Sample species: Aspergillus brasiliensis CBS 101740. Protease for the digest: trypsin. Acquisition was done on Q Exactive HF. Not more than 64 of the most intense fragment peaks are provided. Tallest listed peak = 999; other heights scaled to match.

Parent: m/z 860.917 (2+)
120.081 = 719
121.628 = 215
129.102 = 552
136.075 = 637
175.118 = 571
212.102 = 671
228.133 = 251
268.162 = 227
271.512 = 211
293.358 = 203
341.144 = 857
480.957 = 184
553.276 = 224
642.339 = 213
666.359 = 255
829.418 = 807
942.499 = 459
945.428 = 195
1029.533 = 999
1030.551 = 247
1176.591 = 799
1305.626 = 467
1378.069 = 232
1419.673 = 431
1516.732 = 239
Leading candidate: GFPNEFSIYLNYTR (confidence 0.99)
Mods: none | Molecular formula: C81H113N19O23 | Calculated mass: 1719.8257 Da | Source protein: non-specific serine/threonine protein kinase (ASPBRDRAFT_54478, A0A1L9UM17) | Observed mass: 1719.819 Da | Order taken from the database: G1-F2, N11-T13
Peak labels:
- 1029.533: y8
- 341.144: PNE internal
- 829.418: y6
- 1176.591: y9
- 120.081: immonium F
- 212.102: PN internal
- 136.075: immonium Y
- 175.118: y1
- 1305.626: y10
- 942.499: y7
- 1419.673: y11
- 666.359: y5
- 228.133: LN internal
- 1516.732: y12
- 553.276: y4